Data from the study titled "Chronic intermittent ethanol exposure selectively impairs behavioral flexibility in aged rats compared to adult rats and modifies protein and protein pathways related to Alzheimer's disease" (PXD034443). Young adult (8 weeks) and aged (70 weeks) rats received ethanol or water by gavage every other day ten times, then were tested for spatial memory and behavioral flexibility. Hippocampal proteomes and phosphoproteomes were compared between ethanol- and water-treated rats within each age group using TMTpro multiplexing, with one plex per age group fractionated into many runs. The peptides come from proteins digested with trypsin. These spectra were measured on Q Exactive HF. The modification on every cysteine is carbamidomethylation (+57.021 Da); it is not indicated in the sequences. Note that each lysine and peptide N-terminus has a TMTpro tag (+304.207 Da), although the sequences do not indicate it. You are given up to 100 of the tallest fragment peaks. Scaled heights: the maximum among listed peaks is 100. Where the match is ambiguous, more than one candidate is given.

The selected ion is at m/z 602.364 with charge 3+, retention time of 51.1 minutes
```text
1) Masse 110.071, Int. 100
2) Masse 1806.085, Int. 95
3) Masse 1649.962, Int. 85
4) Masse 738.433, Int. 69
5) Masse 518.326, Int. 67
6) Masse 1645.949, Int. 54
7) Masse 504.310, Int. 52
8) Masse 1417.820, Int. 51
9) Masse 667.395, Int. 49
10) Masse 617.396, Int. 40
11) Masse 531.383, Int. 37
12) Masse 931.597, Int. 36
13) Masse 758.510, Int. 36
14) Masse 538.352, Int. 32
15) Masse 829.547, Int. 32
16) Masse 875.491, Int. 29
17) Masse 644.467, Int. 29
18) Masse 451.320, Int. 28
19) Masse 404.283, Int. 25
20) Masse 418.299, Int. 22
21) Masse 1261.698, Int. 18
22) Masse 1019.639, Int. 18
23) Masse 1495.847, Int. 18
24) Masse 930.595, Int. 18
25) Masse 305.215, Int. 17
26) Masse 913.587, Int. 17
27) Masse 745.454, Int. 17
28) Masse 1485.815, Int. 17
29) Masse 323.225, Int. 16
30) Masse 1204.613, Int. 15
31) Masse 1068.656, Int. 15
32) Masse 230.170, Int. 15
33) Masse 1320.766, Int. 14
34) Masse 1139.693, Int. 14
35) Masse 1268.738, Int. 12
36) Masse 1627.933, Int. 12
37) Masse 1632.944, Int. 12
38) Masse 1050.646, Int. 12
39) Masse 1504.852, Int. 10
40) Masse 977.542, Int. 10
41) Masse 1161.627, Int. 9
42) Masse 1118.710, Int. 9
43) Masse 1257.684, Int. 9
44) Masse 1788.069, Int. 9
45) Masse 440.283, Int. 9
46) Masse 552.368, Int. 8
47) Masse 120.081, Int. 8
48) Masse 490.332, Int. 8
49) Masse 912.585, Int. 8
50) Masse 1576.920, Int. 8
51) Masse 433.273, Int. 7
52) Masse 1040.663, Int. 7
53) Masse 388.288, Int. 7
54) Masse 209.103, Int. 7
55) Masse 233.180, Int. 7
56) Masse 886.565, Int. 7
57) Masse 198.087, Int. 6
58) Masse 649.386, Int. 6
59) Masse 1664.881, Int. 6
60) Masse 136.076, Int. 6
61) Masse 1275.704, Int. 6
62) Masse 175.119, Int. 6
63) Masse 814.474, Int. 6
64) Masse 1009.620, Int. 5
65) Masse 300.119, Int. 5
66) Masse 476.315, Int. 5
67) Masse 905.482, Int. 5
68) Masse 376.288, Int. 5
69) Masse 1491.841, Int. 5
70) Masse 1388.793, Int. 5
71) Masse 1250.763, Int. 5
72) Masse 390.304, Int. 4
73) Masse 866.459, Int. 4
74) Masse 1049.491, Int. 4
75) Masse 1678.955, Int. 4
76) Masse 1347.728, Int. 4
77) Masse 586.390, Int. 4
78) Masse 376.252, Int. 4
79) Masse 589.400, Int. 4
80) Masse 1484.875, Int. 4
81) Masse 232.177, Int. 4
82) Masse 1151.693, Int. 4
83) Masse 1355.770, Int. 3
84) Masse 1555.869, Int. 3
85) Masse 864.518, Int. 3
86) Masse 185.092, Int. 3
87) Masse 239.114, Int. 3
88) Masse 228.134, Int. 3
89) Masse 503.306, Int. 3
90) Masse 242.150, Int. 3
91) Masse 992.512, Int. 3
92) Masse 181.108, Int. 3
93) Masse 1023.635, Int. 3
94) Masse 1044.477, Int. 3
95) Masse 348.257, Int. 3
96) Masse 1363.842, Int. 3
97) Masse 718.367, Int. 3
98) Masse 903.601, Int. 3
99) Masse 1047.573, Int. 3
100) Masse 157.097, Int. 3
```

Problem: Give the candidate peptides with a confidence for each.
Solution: LILNATHAESK
How sure: 99%
Close rivals: none

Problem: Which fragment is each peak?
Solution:
110.071,H immonium
738.433,y4
667.395,y3
531.383,b2
758.510,b4
538.352,y2
829.547,b5
875.491,y5
644.467,b3
451.320,y1
418.299,b1
930.595,b6
305.215,tag ion
1161.627,y8
1257.684,y9-17
912.585,b6-18
649.386,y3-18
390.304,a1
1047.573,y7

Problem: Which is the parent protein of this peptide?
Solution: 14-3-3 protein beta/alpha (Ywhab, P35213), residues 107 to 117.